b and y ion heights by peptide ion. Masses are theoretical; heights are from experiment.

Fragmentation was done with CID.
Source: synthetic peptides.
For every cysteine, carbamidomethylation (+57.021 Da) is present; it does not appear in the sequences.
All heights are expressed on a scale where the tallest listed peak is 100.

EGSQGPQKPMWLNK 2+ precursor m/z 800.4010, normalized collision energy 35
1453.689   10 [b13]; 1339.646   35 [b12]; 1226.562   20 [b11]; 1198.640   40 [y10]; 1141.619   40 [y9]; 1040.483   15 [b10]; 916.507   25 [y7]; 812.390   10 [b8]; 788.412   100 [y6]; 735.880   95 [y13 2+];
727.348   20 [b13 2+]; 707.369   35 [y12 2+]; 691.360   10 [y5]; 684.295   10 [b7]; 670.327   10 [b12 2+]; 663.853   10 [y11 2+]; 599.824   20 [y10 2+]; 571.313   5 [y9 2+]; 560.319   25 [y4]; 374.240   25 [y3];
261.156   20 [y2]

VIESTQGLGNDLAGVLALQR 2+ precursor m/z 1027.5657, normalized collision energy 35
1880.012   6 [b19]; 1751.954   10 [b18]; 1712.929   1 [y17]; 1638.870   12 [b17]; 1625.897   3 [y16]; 1567.833   21 [b16]; 1524.849   8 [y15]; 1454.749   44 [b15]; 1396.791   48 [y14]; 1355.680   6 [b14];
1339.769   18 [y13]; 1298.659   30 [b13]; 1227.622   79 [b12]; 1226.685   95 [y12]; 1169.664   19 [y11]; 1114.537   9 [b11]; 1055.621   17 [y10]; 999.511   8 [b10]; 940.594   20 [y9]; 921.489   23 [y18 2+];
885.468   6 [b9]; 856.968   14 [y17 2+]; 828.446   37 [b8]; 827.510   47 [y8]; 813.452   5 [y16 2+]; 762.928   5 [y15 2+]; 756.473   83 [y7]; 715.362   6 [b7]; 699.451   16 [y6]; 698.899   2 [y14 2+];
670.388   2 [y13 2+]; 658.341   8 [b6]; 600.383   100 [y5]; 530.282   2 [b5]; 487.299   46 [y4]; 416.262   23 [y3]; 342.202   1 [b3]; 303.178   7 [y2]

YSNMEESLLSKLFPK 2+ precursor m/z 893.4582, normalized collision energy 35
1639.804   2 [b14]; 1542.751   100 [b13]; 1535.814   2 [y13]; 1421.771   8 [y12]; 1395.682   31 [b12]; 1290.730   36 [y11]; 1282.598   7 [b11]; 1161.688   46 [y10]; 1154.503   6 [b10]; 1067.471   14 [b9];
1032.645   52 [y9]; 954.387   8 [b8]; 945.613   19 [y8]; 841.303   6 [b7]; 832.529   42 [y7]; 820.405   5 [b14 2+]; 811.927   24 [y14 2+]; 771.879   4 [b13 2+]; 768.411   30 [y13 2+]; 754.271   8 [b6];
719.445   46 [y6]; 711.389   12 [y12 2+]; 698.345   3 [b12 2+]; 645.869   4 [y11 2+]; 641.803   2 [b11 2+]; 632.413   13 [y5]; 625.229   7 [b5]; 581.348   3 [y10 2+]; 504.318   12 [y4]; 496.186   3 [b4];
391.234   18 [y3]; 365.146   7 [b3]

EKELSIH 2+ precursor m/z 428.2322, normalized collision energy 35
700.388   13 [b6]; 598.320   58 [y5]; 587.304   2 [b5]; 500.271   5 [b4]; 469.277   19 [y4]; 387.187   12 [b3]; 363.711   27 [y6 2+]; 356.193   49 [y3]; 350.697   100 [b6 2+]; 294.155   3 [b5 2+];
269.161   6 [y2]; 258.145   2 [b2]; 156.077   39 [y1]

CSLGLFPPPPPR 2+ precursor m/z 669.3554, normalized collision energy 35
1090.641   1 [y10]; 977.557   5 [y9]; 969.486   4 [b9]; 920.535   2 [y8]; 872.433   2 [b8]; 807.451   24 [y7]; 775.381   4 [b7]; 678.328   16 [b6]; 660.383   100 [y6]; 563.330   7 [y5];
545.824   2 [y10 2+]; 531.260   9 [b5]; 466.277   2 [y4]; 418.175   1 [b4]; 369.224   3 [y3]; 361.154   2 [b3]

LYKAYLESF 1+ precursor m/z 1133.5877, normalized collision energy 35
1020.504   2 [y8]; 968.509   74 [b8]; 881.477   100 [b7]; 857.440   32 [y7]; 752.434   64 [b6]; 729.345   4 [y6]; 658.308   3 [y5]; 639.350   35 [b5]; 476.287   25 [b4]; 405.250   3 [b3]

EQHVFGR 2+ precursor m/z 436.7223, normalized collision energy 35
698.326   1 [b6]; 641.304   4 [b5]; 615.336   57 [y5]; 494.236   11 [b4]; 478.277   55 [y4]; 395.167   13 [b3]; 379.209   100 [y3]; 372.201   14 [y6 2+]; 349.666   6 [b6 2+]; 308.172   93 [y5 2+];
258.108   11 [b2]; 232.140   23 [y2]; 175.119   4 [y1]

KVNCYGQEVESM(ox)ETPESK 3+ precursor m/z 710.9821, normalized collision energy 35
1294.573   1 [b11]; 1207.541   8 [b10]; 1152.509   3 [y10]; 1078.499   11 [b9]; 1053.440   22 [y9]; 992.917   14 [b17 2+]; 979.430   16 [b8]; 952.388   2 [y16 2+]; 949.401   20 [b16 2+]; 924.398   23 [y8];
884.879   2 [b15 2+]; 850.388   5 [b7]; 837.366   47 [y7]; 836.353   100 [b14 2+]; 815.351   1 [y14 2+]; 785.829   28 [b13 2+]; 733.819   2 [y13 2+]; 722.329   5 [b6]; 721.308   4 [b12 2+]; 690.330   31 [y6];
665.308   5 [b5]; 647.790   7 [b11 2+]; 641.279   2 [y11 2+]; 604.274   17 [b10 2+]; 576.758   9 [y10 2+]; 561.288   27 [y5]; 539.753   17 [b9 2+]; 527.224   4 [y9 2+]; 502.244   3 [b4]; 490.219   9 [b8 2+];
462.703   13 [y8 2+]; 460.240   89 [y4]; 419.187   2 [y7 2+]; 363.187   1 [y3]; 342.214   2 [b3]; 234.145   9 [y2]

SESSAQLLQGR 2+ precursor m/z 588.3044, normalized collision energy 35
1001.490   8 [b10]; 959.527   51 [y9]; 944.468   52 [b9]; 872.495   20 [y8]; 816.410   50 [b8]; 785.463   23 [y7]; 714.426   63 [y6]; 703.326   38 [b7]; 480.267   53 [y9 2+]; 473.283   88 [y4];
462.183   19 [b5]; 436.751   1 [y8 2+]; 393.235   2 [y7 2+]; 391.146   6 [b4]; 360.199   100 [y3]; 304.114   10 [b3]; 232.140   52 [y2]; 217.082   20 [b2]; 175.119   6 [y1]

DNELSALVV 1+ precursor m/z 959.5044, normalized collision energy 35
842.425   100 [b8]; 743.357   24 [b7]; 630.273   4 [b6]; 601.392   2 [y6]; 488.308   2 [y5]; 472.204   2 [b4]